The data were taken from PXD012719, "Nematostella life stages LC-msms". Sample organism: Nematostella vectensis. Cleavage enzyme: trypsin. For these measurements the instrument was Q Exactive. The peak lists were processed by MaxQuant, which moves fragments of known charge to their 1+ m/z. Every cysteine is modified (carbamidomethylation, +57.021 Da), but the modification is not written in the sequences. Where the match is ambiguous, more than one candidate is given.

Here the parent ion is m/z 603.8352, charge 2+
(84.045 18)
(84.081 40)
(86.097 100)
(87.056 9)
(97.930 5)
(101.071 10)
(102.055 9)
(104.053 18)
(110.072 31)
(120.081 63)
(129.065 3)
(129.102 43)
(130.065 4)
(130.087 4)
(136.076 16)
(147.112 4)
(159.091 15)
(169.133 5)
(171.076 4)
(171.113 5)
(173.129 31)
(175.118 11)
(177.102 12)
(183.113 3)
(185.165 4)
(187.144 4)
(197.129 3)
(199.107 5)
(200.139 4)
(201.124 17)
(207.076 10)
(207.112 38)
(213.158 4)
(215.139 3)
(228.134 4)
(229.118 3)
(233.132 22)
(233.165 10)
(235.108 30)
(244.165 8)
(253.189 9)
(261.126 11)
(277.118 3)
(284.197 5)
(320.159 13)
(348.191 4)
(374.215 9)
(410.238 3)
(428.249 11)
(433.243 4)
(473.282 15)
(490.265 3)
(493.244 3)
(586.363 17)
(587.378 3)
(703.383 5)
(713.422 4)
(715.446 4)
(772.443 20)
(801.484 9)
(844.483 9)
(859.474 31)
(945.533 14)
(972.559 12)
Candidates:
* SFLSWLVAQR - 99%
Calculated monoisotopic mass: 1205.6557 Da | Precursor mass error: +0.1 ppm | Explained intensity: 54% | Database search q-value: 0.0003 | Taxon: Nematostella vectensis | Neutral mass: 1205.656 Da
Peak annotations:
(84.045 18) [imm(Q-17)]
(84.081 40) [?]
(86.097 100) [imm(L/I)]
(87.056 9) [?]
(97.930 5) [?]
(101.071 10) [imm(Q)]
(102.055 9) [?]
(104.053 18) [?]
(110.072 31) [?]
(120.081 63) [imm(F)]
(129.065 3) [?]
(129.102 43) [?]
(130.065 4) [?]
(130.087 4) [?]
(136.076 16) [?]
(147.112 4) [?]
(159.091 15) [imm(W)]
(169.133 5) [?]
(171.076 4) [?]
(171.113 5) [int VA]
(173.129 31) [int LS-28]
(175.118 11) [y1]
(177.102 12) [?]
(183.113 3) [int LS-18]
(185.165 4) [int LV-28]
(187.144 4) [?]
(197.129 3) [?]
(199.107 5) [?]
(200.139 4) [?]
(201.124 17) [int LS]
(207.076 10) [?]
(207.112 38) [a2]
(213.158 4) [int LV]
(215.139 3) [?]
(228.134 4) [?]
(229.118 3) [?]
(233.132 22) [?]
(233.165 10) [?]
(235.108 30) [b2]
(244.165 8) [?]
(253.189 9) [?]
(261.126 11) [?]
(277.118 3) [?]
(284.197 5) [int LVA]
(320.159 13) [?]
(348.191 4) [b3]
(374.215 9) [y3]
(410.238 3) [?]
(428.249 11) [?]
(433.243 4) [?]
(473.282 15) [y4]
(490.265 3) [?]
(493.244 3) [?]
(586.363 17) [y5]
(587.378 3) [?]
(703.383 5) [?]
(713.422 4) [?]
(715.446 4) [?]
(772.443 20) [y6]
(801.484 9) [?]
(844.483 9) [?]
(859.474 31) [y7]
(945.533 14) [?]
(972.559 12) [y8]